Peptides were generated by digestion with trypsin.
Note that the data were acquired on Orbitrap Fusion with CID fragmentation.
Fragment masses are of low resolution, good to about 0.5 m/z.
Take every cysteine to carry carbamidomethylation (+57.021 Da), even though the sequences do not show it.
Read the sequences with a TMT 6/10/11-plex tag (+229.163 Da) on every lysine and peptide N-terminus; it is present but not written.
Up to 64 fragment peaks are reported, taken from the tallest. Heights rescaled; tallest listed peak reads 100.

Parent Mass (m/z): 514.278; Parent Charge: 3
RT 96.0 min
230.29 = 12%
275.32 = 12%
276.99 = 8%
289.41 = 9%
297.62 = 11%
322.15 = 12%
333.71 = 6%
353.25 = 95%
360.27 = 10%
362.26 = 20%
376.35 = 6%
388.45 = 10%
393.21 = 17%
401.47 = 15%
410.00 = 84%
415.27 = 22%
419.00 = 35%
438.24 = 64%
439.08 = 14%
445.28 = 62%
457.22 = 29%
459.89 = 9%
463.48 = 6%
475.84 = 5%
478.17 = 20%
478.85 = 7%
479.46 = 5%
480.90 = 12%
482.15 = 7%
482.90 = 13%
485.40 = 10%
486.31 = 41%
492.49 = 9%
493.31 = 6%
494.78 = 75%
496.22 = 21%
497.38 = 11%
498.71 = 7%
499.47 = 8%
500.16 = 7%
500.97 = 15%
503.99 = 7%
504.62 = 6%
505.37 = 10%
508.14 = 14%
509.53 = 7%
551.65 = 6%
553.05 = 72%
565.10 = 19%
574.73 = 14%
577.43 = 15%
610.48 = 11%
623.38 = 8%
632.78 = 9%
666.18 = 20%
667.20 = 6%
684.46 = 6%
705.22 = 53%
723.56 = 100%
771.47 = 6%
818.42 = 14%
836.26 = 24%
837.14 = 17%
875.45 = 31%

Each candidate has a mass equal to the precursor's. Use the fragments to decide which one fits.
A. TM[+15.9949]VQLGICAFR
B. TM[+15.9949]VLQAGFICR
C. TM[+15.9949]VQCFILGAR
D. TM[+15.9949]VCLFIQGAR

Answer A: TM[+15.9949]VQLGICAFR. Compare the matched b and y ions: 16 for A, 6 for B, 6 for C and 3 for D.

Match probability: 0.99
Marked peaks: 322.15 (y2), 333.71 (y5++), 362.26 (y6++), 393.21 (y3), 410.00 (b5++), 419.00 (y7++), 438.24 (b6++), 478.17 (b2), 482.90 (y8++), 494.78 (b7++), 553.05 (y4), 574.73 (b8++), 577.43 (b3), 610.48 (b9++), 666.18 (y5), 667.20 (y5 isotope), 705.22 (b4), 818.42 (b5), 836.26 (y7), 875.45 (b6)